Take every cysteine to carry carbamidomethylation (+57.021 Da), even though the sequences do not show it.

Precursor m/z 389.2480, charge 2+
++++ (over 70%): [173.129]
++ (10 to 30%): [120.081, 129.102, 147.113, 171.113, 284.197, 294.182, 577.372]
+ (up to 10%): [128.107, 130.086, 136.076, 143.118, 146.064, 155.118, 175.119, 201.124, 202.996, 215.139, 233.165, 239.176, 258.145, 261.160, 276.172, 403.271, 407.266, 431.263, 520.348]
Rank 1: SLGLLFK [99%]
Calculated mass: 776.4796 Da | Precursor mass error: +2.3 ppm | Explained intensity: 92% | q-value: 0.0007 | Protein: Zinc metalloprotease (TDE_2341, Q73K79) | Position in protein: 333-339 | Measured neutral mass: 776.481 Da | Residues whose order the peaks leave open: S1-L2
Explained peaks:
147.113 → y1
294.182 → y2
407.266 → y3
520.348 → y4
577.372 → y5
201.124 → b2
258.145 → b3
129.102 → y1-H2O
130.086 → y1-NH3
276.172 → y2-H2O
173.129 → a2
143.118 → int. LG-CO
171.113 → int. LG
233.165 → int. LF-CO
261.160 → int. LF
284.197 → int. LGL
431.263 → int. GLLF
120.081 → imm F

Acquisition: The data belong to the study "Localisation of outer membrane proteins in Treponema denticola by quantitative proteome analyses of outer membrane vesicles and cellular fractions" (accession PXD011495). The sample under study is from Treponema denticola ATCC 35405. Experimental condition: strain: ATCC 35405. The digestion used trypsin. MS instrument: Q Exactive | fragmentation: HCD.